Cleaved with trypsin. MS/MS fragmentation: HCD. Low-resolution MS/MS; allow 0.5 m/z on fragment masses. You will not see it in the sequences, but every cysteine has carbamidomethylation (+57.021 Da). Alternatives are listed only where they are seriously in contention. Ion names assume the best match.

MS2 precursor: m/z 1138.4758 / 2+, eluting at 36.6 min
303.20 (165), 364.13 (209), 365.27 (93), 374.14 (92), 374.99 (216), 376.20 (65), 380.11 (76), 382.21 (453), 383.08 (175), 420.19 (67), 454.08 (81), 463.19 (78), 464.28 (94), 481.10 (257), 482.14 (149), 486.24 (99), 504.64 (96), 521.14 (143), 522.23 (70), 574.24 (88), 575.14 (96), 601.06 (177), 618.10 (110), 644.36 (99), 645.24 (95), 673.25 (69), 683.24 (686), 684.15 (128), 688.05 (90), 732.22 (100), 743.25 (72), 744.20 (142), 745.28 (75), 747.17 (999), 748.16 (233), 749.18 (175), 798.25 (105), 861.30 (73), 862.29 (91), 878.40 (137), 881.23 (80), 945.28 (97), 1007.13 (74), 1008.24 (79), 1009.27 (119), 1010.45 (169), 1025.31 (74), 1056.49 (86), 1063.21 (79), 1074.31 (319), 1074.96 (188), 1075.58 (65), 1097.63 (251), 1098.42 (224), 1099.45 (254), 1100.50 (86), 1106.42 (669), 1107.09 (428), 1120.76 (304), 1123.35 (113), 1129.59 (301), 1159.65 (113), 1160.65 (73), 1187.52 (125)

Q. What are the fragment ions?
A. {"y2": 303.20, "y3": 374.14, "y4": 521.14, "y6": 747.17, "y7": 862.29, "y8": 1009.27, "y17(2+)": 1074.31, "b3": 374.99, "b5": 618.10, "b8": 1025.31, "b4-18": 486.24, "b5-17": 601.06, "b6-17": 732.22, "b7-17": 861.30, "b8-18": 1007.13, "b8-17": 1008.24, "b7 or b14(2+)": 878.40, "prec-18(2+)": 1129.59, "y6 M+1": 748.16}

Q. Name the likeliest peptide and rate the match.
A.
#1 KMDENMEFLEM(ox)DPEM(ox)AQR (secure)